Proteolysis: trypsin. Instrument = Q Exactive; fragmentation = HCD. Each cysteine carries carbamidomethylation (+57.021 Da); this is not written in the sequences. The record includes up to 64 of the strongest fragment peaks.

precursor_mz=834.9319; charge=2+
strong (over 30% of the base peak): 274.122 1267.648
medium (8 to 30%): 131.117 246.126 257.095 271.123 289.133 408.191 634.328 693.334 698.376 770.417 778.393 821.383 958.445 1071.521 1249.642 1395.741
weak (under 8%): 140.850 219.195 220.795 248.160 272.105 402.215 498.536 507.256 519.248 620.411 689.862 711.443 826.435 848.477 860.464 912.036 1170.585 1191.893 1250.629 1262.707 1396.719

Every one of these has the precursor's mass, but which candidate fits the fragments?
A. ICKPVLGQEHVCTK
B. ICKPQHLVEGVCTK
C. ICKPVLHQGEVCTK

ICKPVLHQGEVCTK (C). Compare the matched b and y ions: 13 for A, 12 for B and 16 for C.

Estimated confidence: 99%
Peaks accounted for:
m/z 246.126: a2
m/z 248.160: y2
m/z 274.122: b2
m/z 289.133: internal CK
m/z 402.215: b3
m/z 408.191: y3
m/z 507.256: y4
m/z 634.328: y11^2
m/z 689.862: y12-17^2
m/z 693.334: y6
m/z 698.376: y12^2
m/z 778.393: y13^2
m/z 821.383: y7
m/z 848.477: b7
m/z 958.445: y8
m/z 1071.521: y9
m/z 1170.585: y10
m/z 1249.642: y11-18
m/z 1250.629: y11-17
m/z 1267.648: y11
m/z 1395.741: y12